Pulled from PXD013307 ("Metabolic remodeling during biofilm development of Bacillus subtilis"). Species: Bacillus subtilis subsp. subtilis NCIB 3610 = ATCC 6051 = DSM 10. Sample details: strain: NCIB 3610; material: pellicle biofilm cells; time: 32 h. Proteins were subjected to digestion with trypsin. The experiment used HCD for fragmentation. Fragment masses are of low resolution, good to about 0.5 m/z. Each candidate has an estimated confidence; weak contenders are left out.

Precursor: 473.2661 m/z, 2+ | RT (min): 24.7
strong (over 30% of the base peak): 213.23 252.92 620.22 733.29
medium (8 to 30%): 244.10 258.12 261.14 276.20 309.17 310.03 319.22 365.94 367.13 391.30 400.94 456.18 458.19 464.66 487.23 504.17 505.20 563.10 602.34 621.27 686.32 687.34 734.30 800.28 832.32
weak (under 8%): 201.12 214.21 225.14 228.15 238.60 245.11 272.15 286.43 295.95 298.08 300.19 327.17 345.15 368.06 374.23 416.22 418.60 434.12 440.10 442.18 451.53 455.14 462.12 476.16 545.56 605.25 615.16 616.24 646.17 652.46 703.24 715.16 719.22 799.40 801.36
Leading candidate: IVIGTADEK (confidence 0.99)
Molecular formula: C41H72N10O15
Calculated mass: 944.5179 Da
Precursor mass error: -0.2 ppm
Intensity explained: 41%
Backbone bonds with an ion: 8 of 8
Species: Bacillus subtilis
Measured neutral mass: 944.518 Da
Residues whose order the peaks leave open: none
Annotation:
213.23 → b2
258.12 → y2-H2O
276.20 → y2
298.08 → a3
367.13 → y7++
391.30 → y3
462.12 → y4
563.10 → y5
620.22 → y6
621.27 → y6 13C
733.29 → y7
734.30 → y7 13C
799.40 → b8
832.32 → y8